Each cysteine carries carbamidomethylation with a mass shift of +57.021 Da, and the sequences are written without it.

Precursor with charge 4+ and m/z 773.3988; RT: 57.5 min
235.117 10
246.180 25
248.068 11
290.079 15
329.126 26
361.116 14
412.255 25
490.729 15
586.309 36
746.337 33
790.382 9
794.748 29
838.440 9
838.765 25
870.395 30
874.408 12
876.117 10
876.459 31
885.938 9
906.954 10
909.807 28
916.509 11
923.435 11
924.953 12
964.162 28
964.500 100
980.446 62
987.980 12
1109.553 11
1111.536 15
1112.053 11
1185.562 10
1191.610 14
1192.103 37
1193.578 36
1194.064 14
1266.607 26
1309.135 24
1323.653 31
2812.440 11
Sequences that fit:
- AQYTLMAQAVDRDTNRPLEPPSEFIVK isolated at M+1 (strong, 90%)
Elemental formula: C136H217N37O43S
Monoisotopic mass: 3088.5652 Da
Matched intensity: 36%
Precursor neutral mass: 3089.566 Da (M+1 peak)
Residues the ladder does not order: A1-Q2, A7-E19, P20-I25, V26-K27
Annotated peaks: {"y2+ +VK": 246.180, "y8+": 916.509, "y21++": 1191.610, "y21+++": 794.748, "y22+++ +M": 838.440, "y23+++ +L": 876.117, "y24+++ +T": 909.807, "y25+++ +Y": 964.162, "y23+++ isotope": 876.459, "y25+++ isotope": 964.500, "y21++ isotope": 1192.103}

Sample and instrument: The sample derives from Homo sapiens. Protein digestion was performed with trypsin. Dissociation method: HCD.